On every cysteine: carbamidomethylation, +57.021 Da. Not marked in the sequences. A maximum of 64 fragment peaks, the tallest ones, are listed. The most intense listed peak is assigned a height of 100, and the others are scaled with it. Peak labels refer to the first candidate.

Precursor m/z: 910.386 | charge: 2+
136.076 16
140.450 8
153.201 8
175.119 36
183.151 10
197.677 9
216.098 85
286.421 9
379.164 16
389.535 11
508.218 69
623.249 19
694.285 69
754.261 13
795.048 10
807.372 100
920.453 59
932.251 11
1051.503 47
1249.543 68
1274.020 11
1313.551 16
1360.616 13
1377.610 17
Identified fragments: y1 +R = 175.119, y4 +SMD = 508.218, y5 +D = 623.249, y6 +A = 694.285, y7 +L = 807.372, y8 +L = 920.453, y9 +M = 1051.503, y11 +DM[+15.9949] = 1313.551, b2 +SQ = 216.098, b3 +Y = 379.164, y12-64 = 1377.610, Y immonium = 136.076
Match: SQYQDM[+15.9949]MLLADSMDR
Match confidence: good
Share of listed intensity explained: 75% | From protein: Vacuolar protein sorting-associated protein 13 (LOC113507727, A0A7E5X254) | Location: 294-308 | Precursor neutral mass: 1818.757 Da | Order not shown by the fragments: S1-Q2, D5-M6, S12-D14

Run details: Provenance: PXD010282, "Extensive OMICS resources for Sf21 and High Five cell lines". Species in the dataset: Spodoptera frugiperda and Trichoplusia ni. Experimental condition: strain: High Five; material: cells; extract: tryptic peptides, high pH reversed-phase prefractionated; method: MaxQuant Andromeda peak list, HCD FTMS. Proteins were subjected to digestion with trypsin. Charge deconvolution was applied to those fragments whose charge was readable.